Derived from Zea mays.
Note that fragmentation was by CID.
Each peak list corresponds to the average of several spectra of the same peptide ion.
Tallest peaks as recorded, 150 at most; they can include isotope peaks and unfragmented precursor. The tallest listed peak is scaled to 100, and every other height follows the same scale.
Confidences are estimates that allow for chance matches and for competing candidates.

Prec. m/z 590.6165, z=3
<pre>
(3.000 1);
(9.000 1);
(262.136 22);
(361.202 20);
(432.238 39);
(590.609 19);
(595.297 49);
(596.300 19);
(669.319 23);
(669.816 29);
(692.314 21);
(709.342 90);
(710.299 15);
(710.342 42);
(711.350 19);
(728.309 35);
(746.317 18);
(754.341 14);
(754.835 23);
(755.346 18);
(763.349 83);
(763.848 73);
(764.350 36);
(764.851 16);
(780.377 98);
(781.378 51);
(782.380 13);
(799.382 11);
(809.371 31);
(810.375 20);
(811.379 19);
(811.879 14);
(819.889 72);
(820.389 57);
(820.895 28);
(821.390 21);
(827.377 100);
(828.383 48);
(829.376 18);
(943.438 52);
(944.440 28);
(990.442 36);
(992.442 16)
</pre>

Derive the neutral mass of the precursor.
That works out to 1768.828 Da: (m/z − 1.00728) × 3.

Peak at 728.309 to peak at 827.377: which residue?
Observed 99.068, residue mass 99.068, matched to valine (V).

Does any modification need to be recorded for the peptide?
No, none.

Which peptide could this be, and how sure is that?
MLGMHGTVYANYAVDK 99%

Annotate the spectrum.
262.136: y2 | 361.202: y3 | 432.238: y4 | 590.609: parent+++ | 595.297: y5 | 596.300: y5 M+1 | 669.319: y12++ | 669.816: y12++ M+1 | 692.314: y6-NH3 | 709.342: y6 | 710.299: b7-H2O | 710.342: y6 M+1 | 711.350: y6 M+2 | 728.309: b7 | 754.341: y14-H2O++ | 754.835: y14-H2O++ M+1 | 755.346: y14-H2O++ M+2 | 763.349: y14++ | 763.848: y14++ M+1 | 764.350: y14++ M+2 | 764.851: y14++ M+3 | 780.377: y7 | 781.378: y7 M+1 | 782.380: y7 M+2 | 799.382: a8 | 809.371: b8-H2O | 810.375: b8-H2O M+1 | 811.379: b8-H2O M+2 | 819.889: y15++ | 820.389: y15++ M+1 | 820.895: y15++ M+2 | 821.390: y15++ M+3 | 827.377: b8 | 828.383: b8 M+1 | 829.376: b8 M+2 | 943.438: y8 | 944.440: y8 M+1 | 990.442: b9